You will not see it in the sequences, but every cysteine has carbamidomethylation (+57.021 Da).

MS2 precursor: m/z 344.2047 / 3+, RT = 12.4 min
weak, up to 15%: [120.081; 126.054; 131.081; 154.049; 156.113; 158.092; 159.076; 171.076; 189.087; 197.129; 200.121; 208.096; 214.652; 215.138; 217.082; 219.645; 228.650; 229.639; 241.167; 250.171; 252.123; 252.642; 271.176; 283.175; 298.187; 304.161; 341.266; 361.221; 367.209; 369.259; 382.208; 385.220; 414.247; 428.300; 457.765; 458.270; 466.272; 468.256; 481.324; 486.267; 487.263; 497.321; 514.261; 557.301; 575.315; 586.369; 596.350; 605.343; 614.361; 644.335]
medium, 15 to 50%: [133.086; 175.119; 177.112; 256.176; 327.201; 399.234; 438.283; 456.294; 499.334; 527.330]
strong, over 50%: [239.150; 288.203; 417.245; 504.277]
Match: VRISASELR (prob. 99%)
Elemental formula: C43H79N15O14; Calculated monoisotopic mass: 1029.5931 Da; Mass error: -0.8 ppm; Matched intensity: 76%; Cleavages seen: 8 of 8; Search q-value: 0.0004; Order taken from the database: none
Peak annotations: 120.081 b2-NH3^2; 131.081 int(SA-CO); 158.092 y1-NH3; 159.076 int(SA); 175.119 y1; 189.087 int(SE-CO); 200.121 y3-H2O^2; 217.082 int(SE); 219.645 b4-H2O^2; 228.650 b4^2; 239.150 b2-NH3; 252.642 y4^2; 256.176 b2; 271.176 y2-NH3; 288.203 y2; 341.266 a3; 369.259 b3; 399.234 y3-H2O; 417.245 y3; 428.300 a4; 438.283 b4-H2O; 456.294 b4; 466.272 y8^2; 486.267 y4-H2O; 499.334 a5; 504.277 y4; 527.330 b5; 557.301 y5-H2O; 575.315 y5; 586.369 a6; 596.350 b6-H2O; 614.361 b6; 644.335 y6-H2O

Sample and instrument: The sample was prepared from Mus musculus. Sample details: material: testis lysate; treatment: immunoprecipitation with anti-SMG6. The proteins had been digested by trypsin. Instrument = LTQ Orbitrap Elite; fragmentation = HCD.